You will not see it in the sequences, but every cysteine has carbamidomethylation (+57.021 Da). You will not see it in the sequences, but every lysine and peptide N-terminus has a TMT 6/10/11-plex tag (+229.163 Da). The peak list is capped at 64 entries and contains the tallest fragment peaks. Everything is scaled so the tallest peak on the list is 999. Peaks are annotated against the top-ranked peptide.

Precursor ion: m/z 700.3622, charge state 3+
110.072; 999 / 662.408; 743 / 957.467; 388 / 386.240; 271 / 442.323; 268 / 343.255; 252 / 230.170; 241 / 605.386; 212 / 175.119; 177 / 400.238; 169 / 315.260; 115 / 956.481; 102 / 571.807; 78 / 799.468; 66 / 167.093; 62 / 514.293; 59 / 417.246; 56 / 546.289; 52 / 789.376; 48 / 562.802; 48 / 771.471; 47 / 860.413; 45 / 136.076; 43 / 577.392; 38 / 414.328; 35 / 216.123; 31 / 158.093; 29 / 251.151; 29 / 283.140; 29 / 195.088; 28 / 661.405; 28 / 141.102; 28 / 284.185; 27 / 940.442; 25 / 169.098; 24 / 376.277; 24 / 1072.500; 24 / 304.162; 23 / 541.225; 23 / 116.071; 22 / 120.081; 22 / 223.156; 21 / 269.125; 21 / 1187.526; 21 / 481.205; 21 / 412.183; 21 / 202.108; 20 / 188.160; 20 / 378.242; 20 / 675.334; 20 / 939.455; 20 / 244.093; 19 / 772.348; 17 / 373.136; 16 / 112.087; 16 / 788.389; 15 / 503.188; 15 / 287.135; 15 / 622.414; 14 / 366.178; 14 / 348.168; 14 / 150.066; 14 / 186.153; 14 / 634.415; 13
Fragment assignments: 175.119 [y1 +R]; 304.162 [y2 +E]; 417.246 [y3 +I]; 546.289 [y4 +E]; 675.334 [y5 +Q[Deamidated]]; 789.376 [y6 +N]; 860.413 [y7 +A]; 957.467 [y8 +P]; 1072.500 [y9 +D]; 1187.526 [y10 +D]; 343.255 [b1 +I]; 442.323 [b2 +V]; 605.386 [b3 +Y]; 662.408 [b4 +G]; 799.468 [b5 +H]; 400.238 [b5^2]; 514.293 [b7^2 +LD]; 571.807 [b8^2 +D]; 158.093 [y1-NH3]; 287.135 [y2-NH3]; 772.348 [y6-NH3]; 939.455 [y8-H2O]; 940.442 [y8-NH3]; 562.802 [b8-H2O^2]; 315.260 [a1]; 414.328 [a2]; 577.392 [a3]; 634.415 [a4]; 771.471 [a5]; 141.102 [internal PA-CO]; 167.093 [internal GH-CO]; 169.098 [internal PA]; 195.088 [internal GH]; 223.156 [internal HL-CO]; 244.093 [internal NQ[Deamidated]]; 251.151 [internal HL]; 283.140 [internal PAN]; 366.178 [internal HLD]; 373.136 [internal NQ[Deamidated]E]; 412.183 [internal PANQ[Deamidated]]; 481.205 [internal HLDD]; 541.225 [internal PANQ[Deamidated]E]; 110.072 [imm(H)]; 112.087 [imm(R-NH3)]; 136.076 [imm(Y)]; 230.170 [intact tag]
Top hit: IVYGHLDDPANQ[Deamidated]EIER
Chance of being right: 0.95
Also possible: -
Formula: C89[13C]4H144N23[15N]O31
Error: +5.4 ppm
Share of listed intensity explained: 87%
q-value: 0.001
From protein: Aconitate hydratase, mitochondrial (Aco2, Q99KI0)
Protein positions: 69-84
Taxon: Mus musculus
Residues whose order the peaks leave open: none

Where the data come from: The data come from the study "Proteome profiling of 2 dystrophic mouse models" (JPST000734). This sample is of Mus musculus origin. Recorded for this sample: strain: C57BL/6 background; material: tibialis anterior muscle; health: mixed: healthy and Duchenne muscular dystrophy models; multiplexed genotypes: wild type, mdx, mdx52 (3 mice each); fraction: IEF fraction 29. Proteolytic enzyme: trypsin. Which instrument and fragmentation? Q Exactive and HCD.